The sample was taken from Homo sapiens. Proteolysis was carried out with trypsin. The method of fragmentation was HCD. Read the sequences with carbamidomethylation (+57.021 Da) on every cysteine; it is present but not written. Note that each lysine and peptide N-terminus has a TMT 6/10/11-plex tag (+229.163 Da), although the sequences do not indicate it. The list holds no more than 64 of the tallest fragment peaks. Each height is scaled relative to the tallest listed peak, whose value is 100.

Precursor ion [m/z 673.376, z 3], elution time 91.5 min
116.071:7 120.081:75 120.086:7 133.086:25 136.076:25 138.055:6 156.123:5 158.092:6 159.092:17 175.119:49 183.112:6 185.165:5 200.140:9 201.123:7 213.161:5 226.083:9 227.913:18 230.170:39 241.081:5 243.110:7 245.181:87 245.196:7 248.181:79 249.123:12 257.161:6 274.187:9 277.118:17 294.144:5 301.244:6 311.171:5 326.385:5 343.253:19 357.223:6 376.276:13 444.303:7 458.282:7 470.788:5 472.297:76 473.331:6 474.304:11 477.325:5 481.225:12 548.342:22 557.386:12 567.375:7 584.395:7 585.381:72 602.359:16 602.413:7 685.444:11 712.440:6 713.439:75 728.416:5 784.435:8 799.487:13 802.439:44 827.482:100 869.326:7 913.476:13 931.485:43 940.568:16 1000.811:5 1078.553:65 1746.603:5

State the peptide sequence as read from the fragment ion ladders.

The uncharged mass of the precursor at m/z 673.376 (3+) is 2017.106 Da.

In the y series, reading runs from the C-terminus and begins at water plus a proton (19.018):
y1 175.119: +156.101 = R
y2 274.187: +99.068 = V
y4 474.304: +200.117 = possibly L/I + S, or T + V (order not shown)
y5 602.359: +128.055 = Q
y7 802.439: +200.080 = possibly A + E (order not shown)
y8 931.485: +129.046 = E
y9 1078.553: +147.068 = F
The gap from the last y ion to the whole peptide (MH+) is 939.56, which corresponds to a gap (residues unknown)

b ions: N-terminus first, starting mass one proton (1.007):
b1 343.253: +342.246 = L/I with the terminal +229.16
b2 472.297: +129.044 = E
b3 585.381: +113.084 = L/I
b4 713.439: +128.058 = Q
b5 827.482: +114.043 = N
b6 940.568: +113.086 = L/I

Combined: LELQNLFE[gap 200.080]Q[gap 200.117]VR. These steps give only the mass of each gap. Any L could be I.

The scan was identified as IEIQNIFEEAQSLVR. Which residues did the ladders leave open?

EA accounts for the 200.080 gap (calc. 200.080).
SL accounts for the 200.117 gap (calc. 200.116).
Its calculated mass is 2017.105 Da, and the precursor gives 2017.106.

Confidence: high, 99%
Explained peaks: Imm-F = 120.081, y1-NH3 = 158.092, y1 = 175.119, internal-SL-H2O = 183.112, internal-LV-CO = 185.165, internal-SL = 201.123, internal-LV = 213.161, intact tag = 230.170, internal-QN = 243.110, internal-FE-CO = 249.123, y2-NH3 = 257.161, y2 = 274.187, internal-FE = 277.118, b1 = 343.253, a2 = 444.303, b2 = 472.297, y4 = 474.304, a3 = 557.386, b3-H2O = 567.375, b3 = 585.381, y5 = 602.359, a4 = 685.444, b4 = 713.439, y7-H2O = 784.435, a5 = 799.487, y7 = 802.439, b5 = 827.482, y8-H2O = 913.476, y8 = 931.485, b6 = 940.568, y9 = 1078.553